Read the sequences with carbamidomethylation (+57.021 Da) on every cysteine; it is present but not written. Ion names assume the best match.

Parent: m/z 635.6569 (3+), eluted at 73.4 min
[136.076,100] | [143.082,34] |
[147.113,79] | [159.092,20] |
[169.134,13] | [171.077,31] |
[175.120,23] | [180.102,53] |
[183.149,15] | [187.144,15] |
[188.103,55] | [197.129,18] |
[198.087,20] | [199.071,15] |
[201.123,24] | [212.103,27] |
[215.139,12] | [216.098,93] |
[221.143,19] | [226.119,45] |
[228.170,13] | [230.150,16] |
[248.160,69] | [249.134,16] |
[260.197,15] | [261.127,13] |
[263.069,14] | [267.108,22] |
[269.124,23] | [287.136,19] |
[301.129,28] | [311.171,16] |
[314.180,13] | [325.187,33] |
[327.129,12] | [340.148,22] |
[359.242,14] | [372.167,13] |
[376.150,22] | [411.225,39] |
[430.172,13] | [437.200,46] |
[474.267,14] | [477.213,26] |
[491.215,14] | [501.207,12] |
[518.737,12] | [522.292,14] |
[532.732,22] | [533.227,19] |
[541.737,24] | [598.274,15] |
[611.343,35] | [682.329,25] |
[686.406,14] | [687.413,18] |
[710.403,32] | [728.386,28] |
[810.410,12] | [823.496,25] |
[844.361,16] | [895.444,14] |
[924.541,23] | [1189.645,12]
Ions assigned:
  136.076 imm Y
  147.113 y1
  187.144 int TL-28
  188.103 a2
  197.129 int TL-18
  198.087 b2-18
  199.071 b2-17
  201.123 int SL
  215.139 int TL
  216.098 b2
  230.150 y2-18
  248.160 y2
  267.108 int HE
  269.124 b3-18
  287.136 b3
  301.129 int YH
  372.167 int AYH
  411.225 y3
  430.172 int YHE
  491.215 b9^2
  501.207 int AYHE
  522.292 y9-18^2
  532.732 b10-18^2
  533.227 b10-17^2
  541.737 b10^2
  598.274 b11^2
  611.343 y5
  682.329 b13-18^2
  710.403 y6
  728.386 y13^2
  823.496 y7
  844.361 b8
  924.541 y8
  1189.645 y11
Best match: NTAYHEAGHTLVSLYTK
Confidence in the match: confident
Mods: none; Elemental formula: C85H129N23O27; Error: +3.2 ppm; Share of listed intensity explained: 61%; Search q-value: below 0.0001; Protein: ATP-dependent zinc metalloprotease YME1 homolog (ymel-1, P54813); Protein positions: 505-521; Neutral mass: 1903.949 Da; Stretches of unproven order: N1-T2, H5-E6, A7-G8, S13-L14

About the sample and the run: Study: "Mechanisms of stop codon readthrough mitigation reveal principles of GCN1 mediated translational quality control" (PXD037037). Species in the dataset: Caenorhabditis elegans and Homo sapiens. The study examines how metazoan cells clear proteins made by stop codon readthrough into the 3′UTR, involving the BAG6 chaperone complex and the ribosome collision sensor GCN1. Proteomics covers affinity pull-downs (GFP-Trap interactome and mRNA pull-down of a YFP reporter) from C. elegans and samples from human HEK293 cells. Proteins were digested with trypsin. Recorded with HCD fragmentation (instrument: Q Exactive HF).